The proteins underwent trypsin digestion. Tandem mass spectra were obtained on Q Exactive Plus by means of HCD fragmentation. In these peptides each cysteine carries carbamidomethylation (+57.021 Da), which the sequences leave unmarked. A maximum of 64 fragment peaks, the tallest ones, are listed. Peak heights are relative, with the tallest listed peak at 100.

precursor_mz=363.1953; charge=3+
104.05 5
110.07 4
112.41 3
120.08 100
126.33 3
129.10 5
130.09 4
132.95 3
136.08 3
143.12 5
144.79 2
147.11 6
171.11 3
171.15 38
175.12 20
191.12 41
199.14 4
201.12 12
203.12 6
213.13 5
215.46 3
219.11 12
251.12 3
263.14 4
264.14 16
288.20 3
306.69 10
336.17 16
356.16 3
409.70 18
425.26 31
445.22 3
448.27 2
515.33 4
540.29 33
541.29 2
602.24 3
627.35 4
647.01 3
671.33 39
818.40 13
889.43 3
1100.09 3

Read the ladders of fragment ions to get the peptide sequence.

From precursor m/z 363.1953 and charge 3+, the neutral mass comes to 1086.564 Da.

Start at 19.018 (water plus a proton) and follow the y series from the C-terminus:
y1 175.12: +156.10 = R
y2 288.20: +113.08 = L/I
y3 425.26: +137.06 = H
y4 540.29: +115.03 = D
y5 671.33: +131.04 = M
y6 818.40: +147.07 = F
y7 889.43: +71.03 = A
Intact peptide (MH+) less the final y ion: 198.14 = possibly V + V

Reading, N- to C-terminus: <gap 198.14>AFMDHLR (unresolved stretches are given as masses). I and L are not distinguished.

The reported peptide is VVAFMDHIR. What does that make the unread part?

The gap of 198.14 is VV, calculated 198.137.
Whole peptide: calculated 1086.564 Da, measured 1086.564.

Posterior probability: 99%
Peak annotations: 120.08 [imm. F], 191.12 [internal-AF-28], 671.33 [y5], 171.15 [a2], 540.29 [y4], 425.26 [y3], 175.12 [y1], 409.70 [y6^2], 336.17 [y5^2], 818.40 [y6], 219.11 [internal-AF], 213.13 [y3^2], 143.12 [internal-VA-28], 104.05 [imm. M], 110.07 [imm. H], 199.14 [b2], 445.22 [y7^2], 889.43 [y7], 288.20 [y2], 171.11 [internal-VA]